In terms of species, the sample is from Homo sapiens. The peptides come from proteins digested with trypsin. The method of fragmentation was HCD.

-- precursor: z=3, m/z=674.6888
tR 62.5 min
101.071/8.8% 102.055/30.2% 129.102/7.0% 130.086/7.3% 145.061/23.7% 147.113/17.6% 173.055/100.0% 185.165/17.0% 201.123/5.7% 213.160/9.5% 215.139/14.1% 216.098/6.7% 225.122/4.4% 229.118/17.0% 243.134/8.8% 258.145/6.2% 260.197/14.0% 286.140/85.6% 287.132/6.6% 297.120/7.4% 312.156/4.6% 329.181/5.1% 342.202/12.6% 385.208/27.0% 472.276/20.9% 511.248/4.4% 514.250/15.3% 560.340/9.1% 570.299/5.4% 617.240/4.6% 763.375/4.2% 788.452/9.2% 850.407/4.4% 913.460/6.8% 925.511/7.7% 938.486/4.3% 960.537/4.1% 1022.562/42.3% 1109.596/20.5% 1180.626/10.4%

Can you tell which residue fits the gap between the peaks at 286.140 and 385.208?
Delta = 99.068; match: valine (V) (residue mass 99.068).

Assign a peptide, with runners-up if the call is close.
[Carbamyl]-ELVELSQASPHDISNVLK
Estimated probability: 99%

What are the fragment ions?
147.113 = y1+ +K, 260.197 = y2+ +L, 560.340 = y5+ +SNV, 788.452 = y7+ +DI, 925.511 = y8+ +H, 1022.562 = y9+ +P, 1109.596 = y10+ +S, 1180.626 = y11+ +A, 173.055 = b1+ +[Carbamyl]-E, 286.140 = b2+ +L, 385.208 = b3+ +V, 514.250 = b4+ +E, 913.460 = b8+, 129.102 = y1-H2O+, 130.086 = y1-NH3+, 145.061 = a1+, 258.145 = a2+, 185.165 = internal LV-CO, 201.123 = internal LS, 213.160 = internal LV, 215.139 = internal EL-CO, 216.098 = internal SQ, 225.122 = internal EL-H2O, 229.118 = internal VE, 243.134 = internal EL, 287.132 = internal SQA, 329.181 = internal LSQ, 342.202 = internal LVE, 101.071 = imm Q, 102.055 = imm E

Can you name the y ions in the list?
y1, y2, y5, y7, y8, y9, y10 and y11.

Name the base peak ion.
m/z 173.055 = b1+; the first residue (E), charge 1+.